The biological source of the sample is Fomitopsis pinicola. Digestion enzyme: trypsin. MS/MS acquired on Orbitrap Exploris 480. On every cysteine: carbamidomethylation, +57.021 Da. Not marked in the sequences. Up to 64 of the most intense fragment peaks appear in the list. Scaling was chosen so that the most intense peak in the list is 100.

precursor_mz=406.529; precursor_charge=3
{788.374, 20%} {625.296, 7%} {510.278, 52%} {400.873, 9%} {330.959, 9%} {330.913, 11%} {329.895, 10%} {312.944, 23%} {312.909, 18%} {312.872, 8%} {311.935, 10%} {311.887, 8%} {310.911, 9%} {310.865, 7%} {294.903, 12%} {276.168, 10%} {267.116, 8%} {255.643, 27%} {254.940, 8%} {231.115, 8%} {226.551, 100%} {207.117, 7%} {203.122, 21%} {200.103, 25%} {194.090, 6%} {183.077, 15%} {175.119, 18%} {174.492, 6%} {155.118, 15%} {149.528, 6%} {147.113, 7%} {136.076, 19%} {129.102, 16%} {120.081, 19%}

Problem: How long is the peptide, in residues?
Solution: Residues: 10.

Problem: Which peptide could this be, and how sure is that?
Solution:
1. AQVMYDPHTR: 0.99

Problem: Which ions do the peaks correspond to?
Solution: 510.278: y4, 255.643: y4++, 200.103: b2, 788.374: y6, 136.076: Imm-Y, 175.119: y1, 183.077: b2-NH3, 276.168: y2, 625.296: y5, 207.117: y3++

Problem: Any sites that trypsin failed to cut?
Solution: None were missed.

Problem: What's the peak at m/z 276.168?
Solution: The signal at m/z 276.168 corresponds to y2, namely the last 2 residues (TR), charge 1+.